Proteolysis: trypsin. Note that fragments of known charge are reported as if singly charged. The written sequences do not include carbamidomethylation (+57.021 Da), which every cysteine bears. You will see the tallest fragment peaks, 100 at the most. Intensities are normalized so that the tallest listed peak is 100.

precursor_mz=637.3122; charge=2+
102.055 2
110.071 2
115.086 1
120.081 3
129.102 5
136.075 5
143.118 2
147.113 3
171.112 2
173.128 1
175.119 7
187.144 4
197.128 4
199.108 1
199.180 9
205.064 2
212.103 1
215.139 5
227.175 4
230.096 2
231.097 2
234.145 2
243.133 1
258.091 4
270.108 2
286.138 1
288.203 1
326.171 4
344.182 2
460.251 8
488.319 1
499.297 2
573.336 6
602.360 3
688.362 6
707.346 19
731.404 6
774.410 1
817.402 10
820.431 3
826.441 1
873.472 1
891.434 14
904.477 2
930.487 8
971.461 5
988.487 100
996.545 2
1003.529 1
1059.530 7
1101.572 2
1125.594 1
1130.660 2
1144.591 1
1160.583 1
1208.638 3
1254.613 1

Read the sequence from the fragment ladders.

The neutral mass of the precursor (m/z 637.3122, 2+) is 1272.610 Da.

y series, read from the C-terminus, starting from water plus a proton (19.018):
y1 175.119: +156.101 = R
y2 288.203: +113.084 = L/I
y4 488.319: +200.116 = tentatively L/I + S, or T + V, order unknown
y5 602.360: +114.041 = N
y6 731.404: +129.044 = E
y7 891.434: +160.030 = C(+57.02)
y8 988.487: +97.053 = P
y9 1101.572: +113.085 = L/I
MH+ exceeds the last y ion by 172.05, corresponding to tentatively D + G, order unknown

Result: <gap 172.05>LPCEN<gap 200.116>LR, incomplete where a mass is shown. Any L could be I.

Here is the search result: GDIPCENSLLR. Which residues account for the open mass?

- GD: calculated 172.048, observed 172.05
- SL: calculated 200.116, observed 200.116
Total: 1272.613 Da calculated, 1272.610 Da from the precursor.

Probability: 99%
Annotation:
| m/z | ion |
|---|---|
| 988.487 | y8 |
| 891.434 | y7 |
| 199.180 | LL-CO internal |
| 175.119 | y1 |
| 731.404 | y6 |
| 971.461 | y8-NH3 |
| 326.171 | DIP internal |
| 258.091 | PC internal |
| 227.175 | LL internal |
| 602.360 | y5 |
| 102.055 | imm E |
| 1101.572 | y9 |
| 230.096 | PC-CO internal |
| 488.319 | y4 |
| 286.138 | b3 |
| 288.203 | y2 |